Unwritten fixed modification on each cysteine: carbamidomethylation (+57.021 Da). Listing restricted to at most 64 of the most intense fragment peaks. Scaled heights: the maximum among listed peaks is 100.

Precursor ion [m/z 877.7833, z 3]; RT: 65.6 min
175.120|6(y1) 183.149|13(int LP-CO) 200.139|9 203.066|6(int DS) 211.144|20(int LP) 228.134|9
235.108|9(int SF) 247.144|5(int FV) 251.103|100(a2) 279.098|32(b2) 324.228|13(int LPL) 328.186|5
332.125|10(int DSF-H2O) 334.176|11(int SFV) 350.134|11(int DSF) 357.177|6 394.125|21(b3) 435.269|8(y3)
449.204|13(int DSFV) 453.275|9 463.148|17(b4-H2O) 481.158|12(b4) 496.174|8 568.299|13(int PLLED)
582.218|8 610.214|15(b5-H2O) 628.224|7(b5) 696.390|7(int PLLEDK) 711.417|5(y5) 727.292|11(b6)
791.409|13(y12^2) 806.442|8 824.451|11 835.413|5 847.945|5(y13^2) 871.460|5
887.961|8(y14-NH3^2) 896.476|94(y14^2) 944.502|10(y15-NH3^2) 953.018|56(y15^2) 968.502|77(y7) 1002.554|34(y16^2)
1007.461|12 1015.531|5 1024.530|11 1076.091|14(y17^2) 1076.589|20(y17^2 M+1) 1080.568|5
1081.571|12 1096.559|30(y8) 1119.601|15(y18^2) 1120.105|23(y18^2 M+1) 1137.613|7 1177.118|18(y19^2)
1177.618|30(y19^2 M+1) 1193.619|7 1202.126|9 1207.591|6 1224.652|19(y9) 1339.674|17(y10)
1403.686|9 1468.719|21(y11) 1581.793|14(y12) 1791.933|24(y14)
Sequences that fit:
- DYDSFVLPLLEDKQPCYILFR (confidence 90%)
Mods: only the fixed ones; Theoretical neutral mass: 2630.3091 Da; Intensity explained: 85%; Source protein: Twinfilin-1 (TWF1, Q12792); Protein's organism: Homo sapiens; Measured neutral mass: 2630.328 Da

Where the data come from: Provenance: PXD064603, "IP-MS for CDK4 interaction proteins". The sample is from Homo sapiens. Sample conditions: strain: HEK-293T; material: cells; genotype: Flag empty vector; treatment: anti-Flag immunoprecipitation; time: 48 h after transfection; extract: Flag M2-agarose pull-down, SDS-PAGE. Proteolysis was carried out with trypsin. Spectra were acquired by HCD fragmentation; the instrument was Orbitrap Fusion Lumos.